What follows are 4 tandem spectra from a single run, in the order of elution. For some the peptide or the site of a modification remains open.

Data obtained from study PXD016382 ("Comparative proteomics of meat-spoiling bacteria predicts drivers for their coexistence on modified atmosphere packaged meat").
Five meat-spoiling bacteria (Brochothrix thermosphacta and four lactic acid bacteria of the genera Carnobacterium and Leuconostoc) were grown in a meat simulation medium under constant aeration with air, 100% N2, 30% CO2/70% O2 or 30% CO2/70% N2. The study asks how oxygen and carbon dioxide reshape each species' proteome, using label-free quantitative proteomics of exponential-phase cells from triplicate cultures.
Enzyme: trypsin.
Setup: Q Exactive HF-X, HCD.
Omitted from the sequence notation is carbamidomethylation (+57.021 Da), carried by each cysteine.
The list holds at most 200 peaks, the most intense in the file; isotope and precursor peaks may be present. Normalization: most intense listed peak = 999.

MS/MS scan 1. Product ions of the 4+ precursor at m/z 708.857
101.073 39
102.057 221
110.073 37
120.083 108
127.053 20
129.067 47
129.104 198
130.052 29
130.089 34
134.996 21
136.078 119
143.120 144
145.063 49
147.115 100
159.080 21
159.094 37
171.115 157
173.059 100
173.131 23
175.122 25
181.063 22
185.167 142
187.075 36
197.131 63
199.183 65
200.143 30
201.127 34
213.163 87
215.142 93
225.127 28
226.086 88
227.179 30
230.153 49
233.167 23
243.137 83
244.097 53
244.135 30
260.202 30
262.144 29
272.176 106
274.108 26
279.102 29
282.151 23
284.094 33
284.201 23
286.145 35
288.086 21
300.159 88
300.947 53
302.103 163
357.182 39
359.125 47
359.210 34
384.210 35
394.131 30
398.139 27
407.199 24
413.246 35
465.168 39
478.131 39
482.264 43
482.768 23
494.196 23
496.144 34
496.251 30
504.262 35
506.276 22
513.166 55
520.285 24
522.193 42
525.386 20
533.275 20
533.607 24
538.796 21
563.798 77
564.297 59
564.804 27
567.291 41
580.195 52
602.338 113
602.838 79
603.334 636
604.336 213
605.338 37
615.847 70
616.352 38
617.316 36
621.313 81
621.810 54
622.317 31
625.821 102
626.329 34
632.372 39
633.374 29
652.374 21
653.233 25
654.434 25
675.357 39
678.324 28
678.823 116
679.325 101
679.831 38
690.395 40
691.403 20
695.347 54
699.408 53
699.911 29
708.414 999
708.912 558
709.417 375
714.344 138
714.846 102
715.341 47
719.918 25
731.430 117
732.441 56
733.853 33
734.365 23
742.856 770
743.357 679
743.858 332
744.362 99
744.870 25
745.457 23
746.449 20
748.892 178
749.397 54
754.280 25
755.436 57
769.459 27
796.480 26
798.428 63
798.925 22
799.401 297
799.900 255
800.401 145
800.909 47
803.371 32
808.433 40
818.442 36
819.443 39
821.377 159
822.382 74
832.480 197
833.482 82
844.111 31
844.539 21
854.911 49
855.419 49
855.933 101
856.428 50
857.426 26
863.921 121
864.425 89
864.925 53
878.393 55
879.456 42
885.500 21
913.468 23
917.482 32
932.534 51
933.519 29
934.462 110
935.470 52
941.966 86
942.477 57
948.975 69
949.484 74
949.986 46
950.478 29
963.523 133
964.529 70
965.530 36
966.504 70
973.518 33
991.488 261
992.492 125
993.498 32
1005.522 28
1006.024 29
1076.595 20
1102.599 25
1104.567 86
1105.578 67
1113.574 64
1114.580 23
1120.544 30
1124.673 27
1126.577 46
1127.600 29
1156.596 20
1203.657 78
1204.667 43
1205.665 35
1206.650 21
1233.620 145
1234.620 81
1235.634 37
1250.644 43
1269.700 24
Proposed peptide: DGEYDKIIGLELGADDYMTKPFSPR isolated at M+2, probability 99%
Modifications: none
Assignments: 742.856 [y13^2+] | 743.357 [y13^2+ isotope] | 603.334 [y5] | 743.858 [y13^2+ 2nd isotope] | 799.401 [y14^2+] | 991.488 [b9] | 799.900 [y14^2+ isotope] | 102.057 [immonium E] | 604.336 [y5 isotope] | 832.480 [y7] | 302.103 [b3] | 821.377 [b7] | 171.115 [int. IG] | 800.401 [y14^2+ 2nd isotope] | 1233.620 [b11] | 143.120 [int. IG-28] | 714.344 [y12^2+] | 963.523 [y8] | 992.492 [b9 isotope] | 863.921 [y15^2+] | 136.078 [immonium Y] | 731.430 [y6] | 678.823 [y11^2+] | 934.462 [b8] | 120.083 [immonium F] | 272.176 [y2] | 714.846 [y12^2+ isotope] | 679.325 [y11^2+ isotope] | 173.059 [b2] | 744.362 [y13^2+ 3rd isotope] | 215.142 [int. LE-28] | 864.425 [y15^2+ isotope] | 300.159 [int. GLE] | 1104.567 [b10] | 243.137 [int. LE] | 833.482 [y7 isotope] | 621.313 [y10^2+] | 1234.620 [b11 isotope] | 563.798 [y9^2+] | 949.484 [y17^2+ isotope] | 822.382 [b7 isotope] | 964.529 [y8 isotope] | 948.975 [y17^2+] | 1105.578 [b10 isotope] | 199.183 [int. II-28] | 564.297 [y9^2+ isotope] | 621.810 [y10^2+ isotope] | 864.925 [y15^2+ 2nd isotope] | 244.097 [int. GAD] | 935.470 [b8 isotope] | 580.195 [b5] | 145.063 [a2] | 230.153 [int. TK] | 855.419 [y15-18^2+ isotope] | 854.911 [y15-18^2+] | 359.125 [int. GADD] | 800.909 [y14^2+ 3rd isotope] | 129.067 [int. GA] | 1126.577 [y9] | 949.986 [y17^2+ 2nd isotope] | 482.264 [y8^2+] | 357.182 [int. LGAD] | 101.073 [int. GA-28] | 465.168 [b4] | 679.831 [y11^2+ 2nd isotope] | 1235.634 [b11 2nd isotope] | 605.338 [y5 2nd isotope] | 617.316 [b11^2+] | 187.075 [int. GE] | 965.530 [y8 2nd isotope] | 413.246 [int. IGLE] | 359.210 [y3] | 284.094 [b3-18] | 733.853 [y13-18^2+] | 803.371 [b7-18] | 993.498 [b9 2nd isotope] | 622.317 [y10^2+ 2nd isotope] | 244.135 [int. DK] | 227.179 [int. II] | 394.131 [int. DDY] | 496.251 [b9^2+] | 1006.024 [y18^2+ isotope] | 279.102 [int. YD] | 1005.522 [y18^2+] | 225.127 [int. LE-18] | 564.804 [y9^2+ 2nd isotope] | 274.108 [a3] | 175.122 [y1] | 520.285 [int. YDKI] | 533.607 [y14^3+ isotope] | 407.199 [int. YDK] | 282.151 [int. GLE-18] | 482.768 [y8^2+ isotope] | 284.201 [int. IIG] | 506.276 [y4] | 159.080 [int. GE-28] | 533.275 [y14^3+]

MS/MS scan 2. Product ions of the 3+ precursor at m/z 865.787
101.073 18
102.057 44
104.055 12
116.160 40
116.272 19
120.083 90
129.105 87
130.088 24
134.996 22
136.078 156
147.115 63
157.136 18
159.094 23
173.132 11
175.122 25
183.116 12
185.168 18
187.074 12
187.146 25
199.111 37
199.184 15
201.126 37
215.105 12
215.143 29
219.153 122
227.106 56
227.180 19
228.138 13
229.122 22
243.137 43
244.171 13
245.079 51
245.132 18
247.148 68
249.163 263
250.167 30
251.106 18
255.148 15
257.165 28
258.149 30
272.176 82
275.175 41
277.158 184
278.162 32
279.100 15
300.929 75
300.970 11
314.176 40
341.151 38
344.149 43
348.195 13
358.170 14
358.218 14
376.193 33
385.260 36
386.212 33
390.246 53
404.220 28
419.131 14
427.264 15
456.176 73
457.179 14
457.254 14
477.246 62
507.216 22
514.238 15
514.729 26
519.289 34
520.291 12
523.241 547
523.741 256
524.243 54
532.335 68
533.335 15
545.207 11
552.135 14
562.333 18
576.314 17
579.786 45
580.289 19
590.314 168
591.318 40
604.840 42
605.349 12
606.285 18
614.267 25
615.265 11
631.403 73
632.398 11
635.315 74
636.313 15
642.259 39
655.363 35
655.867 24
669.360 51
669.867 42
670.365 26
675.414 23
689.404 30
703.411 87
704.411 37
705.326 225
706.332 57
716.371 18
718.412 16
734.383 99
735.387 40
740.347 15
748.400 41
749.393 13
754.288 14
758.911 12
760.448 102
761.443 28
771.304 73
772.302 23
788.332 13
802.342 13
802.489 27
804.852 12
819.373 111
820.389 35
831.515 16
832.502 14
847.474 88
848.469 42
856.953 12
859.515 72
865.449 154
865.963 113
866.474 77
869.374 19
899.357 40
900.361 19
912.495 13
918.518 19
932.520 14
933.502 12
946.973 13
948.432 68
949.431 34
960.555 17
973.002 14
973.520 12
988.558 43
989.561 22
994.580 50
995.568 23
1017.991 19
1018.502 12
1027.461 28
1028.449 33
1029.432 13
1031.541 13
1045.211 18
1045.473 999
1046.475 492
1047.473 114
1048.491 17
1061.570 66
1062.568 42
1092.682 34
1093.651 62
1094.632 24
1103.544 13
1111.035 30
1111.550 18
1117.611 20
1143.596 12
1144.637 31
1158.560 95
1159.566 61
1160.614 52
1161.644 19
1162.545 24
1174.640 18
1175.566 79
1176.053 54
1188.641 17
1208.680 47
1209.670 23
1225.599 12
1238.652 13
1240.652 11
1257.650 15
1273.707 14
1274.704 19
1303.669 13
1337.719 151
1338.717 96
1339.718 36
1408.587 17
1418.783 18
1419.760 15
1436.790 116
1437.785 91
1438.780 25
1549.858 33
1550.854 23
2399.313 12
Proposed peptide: YILEAIKYVDEVIPENDWEQK isolated at M+1, probability 99%
Modifications: none
Assignments: 1045.473 [y8] | 523.241 [y8^2+] | 1046.475 [y8 isotope] | 249.163 [a2] | 523.741 [y8^2+ isotope] | 705.326 [y5] | 277.158 [b2] | 136.078 [immonium Y] | 865.449 [precursor^3+] | 1337.719 [b11] | 1436.790 [b12] | 1047.473 [y8 2nd isotope] | 819.373 [y6] | 1338.717 [b11 isotope] | 1158.560 [y9] | 1437.785 [b12 isotope] | 129.105 [y1-18] | 703.411 [b6] | 771.304 [int. PENDWE] | 456.176 [int. PEND] | 147.115 [y1] | 1093.651 [b9] | 1159.566 [y9 isotope] | 706.332 [y5 isotope] | 227.106 [int. PE] | 524.243 [y8^2+ 2nd isotope] | 390.246 [b3] | 669.360 [b11^2+] | 245.079 [int. DE] | 994.580 [b8] | 1208.680 [b10] | 579.786 [y9^2+] | 102.057 [immonium E] | 344.149 [int. VDE] | 243.137 [int. LE] | 669.867 [b11^2+ isotope] | 604.840 [b10^2+] | 275.175 [y2] | 314.176 [int. LEA] | 642.259 [int. PENDW] | 341.151 [int. PEN] | 704.411 [b6 isotope] | 199.111 [int. PE-28] | 201.126 [int. EV-28] | 1339.718 [b11 2nd isotope] | 519.289 [b4] | 386.212 [y3-18] | 1028.449 [y8-17] | 1549.858 [b13] | 278.162 [b2 isotope] | 258.149 [y2-17] | 250.167 [a2 isotope] | 215.143 [int. LE-28] | 257.165 [y2-18] | 404.220 [y3] | 1027.461 [y8-18] | 514.729 [y8-17^2+] | 670.365 [b11^2+ 2nd isotope] | 1438.780 [b12 2nd isotope] | 130.088 [y1-17] | 1550.854 [b13 isotope] | 675.414 [a6] | 159.094 [immonium W] | 772.302 [int. PENDWE isotope] | 507.216 [int. YVDE] | 229.122 [int. EV] | 227.180 [int. IL] | 580.289 [y9^2+ isotope] | 1418.783 [b12-18] | 101.073 [immonium Q] | 831.515 [b7] | 1419.760 [b12-17] | 514.238 [y8-18^2+] | 199.184 [int. IL-28] | 427.264 [int. ILEA] | 457.179 [int. PEND isotope] | 802.342 [y6-17] | 520.291 [b4 isotope] | 215.105 [int. VD] | 545.207 [int. ENDW]

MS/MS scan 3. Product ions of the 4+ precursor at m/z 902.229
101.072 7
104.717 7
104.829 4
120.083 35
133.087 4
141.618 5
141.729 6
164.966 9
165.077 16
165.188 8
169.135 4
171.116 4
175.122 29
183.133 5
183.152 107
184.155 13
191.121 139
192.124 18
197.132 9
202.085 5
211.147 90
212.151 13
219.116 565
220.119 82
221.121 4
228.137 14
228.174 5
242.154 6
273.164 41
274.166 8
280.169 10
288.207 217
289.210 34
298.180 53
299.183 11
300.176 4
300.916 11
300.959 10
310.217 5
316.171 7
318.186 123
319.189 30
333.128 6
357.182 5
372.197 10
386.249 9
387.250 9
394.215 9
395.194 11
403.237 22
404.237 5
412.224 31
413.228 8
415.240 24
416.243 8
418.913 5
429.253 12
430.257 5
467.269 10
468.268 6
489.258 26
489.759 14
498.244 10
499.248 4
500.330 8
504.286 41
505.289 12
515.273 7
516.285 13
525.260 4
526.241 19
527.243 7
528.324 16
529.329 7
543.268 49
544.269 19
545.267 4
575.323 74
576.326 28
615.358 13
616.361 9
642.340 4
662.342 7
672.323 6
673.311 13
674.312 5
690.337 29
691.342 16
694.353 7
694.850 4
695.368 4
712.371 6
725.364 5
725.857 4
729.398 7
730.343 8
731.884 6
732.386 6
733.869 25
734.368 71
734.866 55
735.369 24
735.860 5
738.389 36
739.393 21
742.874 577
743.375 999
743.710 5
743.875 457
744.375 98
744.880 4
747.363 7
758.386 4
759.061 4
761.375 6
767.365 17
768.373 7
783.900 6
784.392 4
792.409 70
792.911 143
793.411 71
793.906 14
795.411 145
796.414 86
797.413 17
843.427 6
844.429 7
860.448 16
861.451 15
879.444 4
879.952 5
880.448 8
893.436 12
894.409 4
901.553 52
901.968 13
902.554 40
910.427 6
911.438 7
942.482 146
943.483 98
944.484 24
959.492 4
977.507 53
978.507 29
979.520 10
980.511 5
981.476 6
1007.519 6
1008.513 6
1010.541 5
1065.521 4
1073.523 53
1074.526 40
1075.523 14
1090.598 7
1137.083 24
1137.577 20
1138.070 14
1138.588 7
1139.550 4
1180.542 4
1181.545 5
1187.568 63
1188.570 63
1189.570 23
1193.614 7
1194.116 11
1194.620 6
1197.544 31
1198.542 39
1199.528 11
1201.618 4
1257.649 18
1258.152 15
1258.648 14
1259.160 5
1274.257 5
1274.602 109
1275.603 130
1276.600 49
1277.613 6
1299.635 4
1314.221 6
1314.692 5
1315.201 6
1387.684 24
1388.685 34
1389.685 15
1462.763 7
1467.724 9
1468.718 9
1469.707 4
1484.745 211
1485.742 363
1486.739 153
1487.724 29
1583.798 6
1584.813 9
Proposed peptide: not identified

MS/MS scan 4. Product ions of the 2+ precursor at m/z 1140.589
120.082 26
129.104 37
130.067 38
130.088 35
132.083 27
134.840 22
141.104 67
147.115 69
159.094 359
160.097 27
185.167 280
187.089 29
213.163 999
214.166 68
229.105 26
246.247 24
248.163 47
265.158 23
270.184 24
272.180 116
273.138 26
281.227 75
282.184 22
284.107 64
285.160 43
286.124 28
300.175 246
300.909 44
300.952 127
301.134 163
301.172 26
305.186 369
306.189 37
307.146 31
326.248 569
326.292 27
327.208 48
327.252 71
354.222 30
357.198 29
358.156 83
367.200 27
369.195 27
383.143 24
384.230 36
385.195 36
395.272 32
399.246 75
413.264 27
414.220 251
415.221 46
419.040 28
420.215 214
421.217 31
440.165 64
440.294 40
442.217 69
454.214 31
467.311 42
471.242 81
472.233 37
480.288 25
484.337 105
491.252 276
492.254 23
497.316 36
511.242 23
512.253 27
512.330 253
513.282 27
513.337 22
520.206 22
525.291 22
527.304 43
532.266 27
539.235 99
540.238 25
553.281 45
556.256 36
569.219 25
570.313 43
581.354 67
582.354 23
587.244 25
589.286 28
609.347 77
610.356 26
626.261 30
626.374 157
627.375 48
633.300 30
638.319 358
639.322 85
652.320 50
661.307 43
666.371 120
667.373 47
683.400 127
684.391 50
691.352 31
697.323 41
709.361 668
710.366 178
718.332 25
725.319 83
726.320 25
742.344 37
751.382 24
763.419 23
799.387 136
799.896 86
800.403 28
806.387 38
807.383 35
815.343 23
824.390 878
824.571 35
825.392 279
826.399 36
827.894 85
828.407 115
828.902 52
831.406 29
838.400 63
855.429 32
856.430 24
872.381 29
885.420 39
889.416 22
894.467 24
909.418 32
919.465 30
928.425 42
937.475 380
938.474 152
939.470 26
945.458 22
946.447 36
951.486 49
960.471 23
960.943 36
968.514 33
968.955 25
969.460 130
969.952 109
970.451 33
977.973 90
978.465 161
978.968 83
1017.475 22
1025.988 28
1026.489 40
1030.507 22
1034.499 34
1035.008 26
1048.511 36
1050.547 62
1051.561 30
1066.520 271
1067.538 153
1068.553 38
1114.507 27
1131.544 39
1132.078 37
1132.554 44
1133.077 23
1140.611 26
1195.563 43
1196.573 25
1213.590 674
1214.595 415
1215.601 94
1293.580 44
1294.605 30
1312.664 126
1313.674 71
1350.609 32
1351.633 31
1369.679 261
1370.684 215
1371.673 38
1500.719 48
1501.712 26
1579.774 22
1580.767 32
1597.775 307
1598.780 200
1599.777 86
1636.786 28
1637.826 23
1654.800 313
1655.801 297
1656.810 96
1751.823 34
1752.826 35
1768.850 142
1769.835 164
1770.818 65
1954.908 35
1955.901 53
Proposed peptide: LVIWNGPMGVFELN[Deamidated]AFADGTK, probability 99%
Modifications: deamidation on N14
Assignments: 213.163 [b2] | 824.390 [y8] | 1213.590 [y11] | 709.361 [y7] | 326.248 [b3] | 1214.595 [y11 isotope] | 937.475 [y9] | 305.186 [y3] | 159.094 [immonium W] | 638.319 [y6] | 1654.800 [y16] | 1597.775 [y15] | 1655.801 [y16 isotope] | 185.167 [a2] | 825.392 [y8 isotope] | 491.252 [y5] | 1066.520 [y10] | 1369.679 [y13] | 512.330 [b4] | 414.220 [int. IWN] | 300.175 [int. IW] | 1370.684 [y13 isotope] | 420.215 [y4] | 1598.780 [y15 isotope] | 710.366 [y7 isotope] | 301.134 [int. WN] | 626.374 [b5] | 938.474 [y9 isotope] | 1768.850 [y17] | 799.387 [y15^2+] | 969.460 [y18-17^2+] | 683.400 [b6] | 1312.664 [y12] | 666.371 [b6-17] | 272.180 [int. IW-28] | 484.337 [a4] | 1656.810 [y16 2nd isotope] | 1215.601 [y11 2nd isotope] | 977.973 [y18^2+] | 799.896 [y15^2+ isotope] | 1599.777 [y15 2nd isotope] | 639.322 [y6 isotope] | 358.156 [int. WNG] | 471.242 [int. IWNG] | 609.347 [b5-17] | 399.246 [int. VIW] | 1313.674 [y12 isotope] | 327.252 [b3 isotope] | 147.115 [y1] | 214.166 [b2 isotope] | 951.486 [b9-17] | 1500.719 [y14] | 627.375 [b5 isotope] | 248.163 [y2] | 667.373 [b6-17 isotope] | 415.221 [int. IWN isotope] | 661.307 [int. PMGVFE] | 1026.489 [y19-17^2+ isotope] | 806.387 [y8-18] | 1132.078 [precursor-17^2+] | 306.189 [y3 isotope] | 129.104 [y1-18] | 385.195 [int. PMGV] | 1048.511 [y10-18] | 826.399 [y8 2nd isotope] | 130.088 [y1-17] | 807.383 [y8-18 isotope] | 1752.826 [y17-17 isotope] | 1034.499 [y19^2+] | 1751.823 [y17-17] | 968.514 [b9] | 1580.767 [y15-18 isotope] | 691.352 [y7-18] | 421.217 [y4 isotope] | 919.465 [y9-18] | 1636.786 [y16-18] | 286.124 [int. GPM] | 1025.988 [y19-17^2+] | 800.403 [y15^2+ 2nd isotope] | 160.097 [immonium W isotope] | 532.266 [int. PMGVF] | 1035.008 [y19^2+ isotope] | 273.138 [int. WN-28] | 229.105 [int. PM] | 120.082 [immonium F] | 939.470 [y9 2nd isotope] | 1501.712 [y14 isotope] | 968.955 [y18-18^2+] | 894.467 [b8-17] | 763.419 [b7-17] | 492.254 [y5 isotope] | 513.337 [b4 isotope] | 1579.774 [y15-18]